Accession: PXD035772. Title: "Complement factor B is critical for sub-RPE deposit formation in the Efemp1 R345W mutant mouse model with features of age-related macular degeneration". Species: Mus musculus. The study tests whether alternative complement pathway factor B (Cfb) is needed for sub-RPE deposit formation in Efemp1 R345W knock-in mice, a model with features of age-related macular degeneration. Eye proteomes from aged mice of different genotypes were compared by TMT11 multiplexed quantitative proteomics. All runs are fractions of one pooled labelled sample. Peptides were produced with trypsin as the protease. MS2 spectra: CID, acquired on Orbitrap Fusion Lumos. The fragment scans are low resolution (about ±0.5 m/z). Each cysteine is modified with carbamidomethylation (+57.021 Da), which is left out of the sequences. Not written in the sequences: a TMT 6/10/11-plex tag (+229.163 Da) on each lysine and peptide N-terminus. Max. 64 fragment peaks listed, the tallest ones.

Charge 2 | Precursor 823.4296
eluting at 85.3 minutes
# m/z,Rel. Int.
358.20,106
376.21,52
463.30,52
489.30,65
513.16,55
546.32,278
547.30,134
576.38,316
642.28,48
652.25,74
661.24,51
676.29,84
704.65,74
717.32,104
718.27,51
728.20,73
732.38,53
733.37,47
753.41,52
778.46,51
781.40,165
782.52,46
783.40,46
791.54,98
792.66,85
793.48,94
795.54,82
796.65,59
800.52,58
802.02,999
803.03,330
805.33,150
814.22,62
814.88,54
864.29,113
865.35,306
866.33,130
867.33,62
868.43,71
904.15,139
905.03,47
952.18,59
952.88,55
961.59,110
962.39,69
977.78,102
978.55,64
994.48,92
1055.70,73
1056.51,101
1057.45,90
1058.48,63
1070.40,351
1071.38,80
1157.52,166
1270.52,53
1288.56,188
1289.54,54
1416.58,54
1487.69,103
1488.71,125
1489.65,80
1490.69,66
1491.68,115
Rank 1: QMYESSDLSK
Probability correct: 0.99
PTMs: only the fixed ones | Theoretical neutral mass: 1644.8435 Da | Precursor error: +0.7 ppm | Backbone bonds with an ion: 8 of 9 | Protein match: Interphotoreceptor matrix proteoglycan 2 (Impg2, Q80XH2) | Residues: 1203-1212 | Order not shown by the fragments: S6-D7
Assigned peaks: 1070.40: b7+, 576.38: y3+, 865.35: y6+, 1288.56: y9+, 1157.52: y8+, 781.40: b4+, 866.33: y6+ iso1, 358.20: b1+, 994.48: y7+, 1071.38: b7+ iso1, 652.25: b3+, 868.43: b5+, 489.30: b2+, 1289.54: y9+ iso1, 753.41: a4+, 376.21: y1+, 463.30: y2+, 778.46: y5+, 782.52: b4+ iso1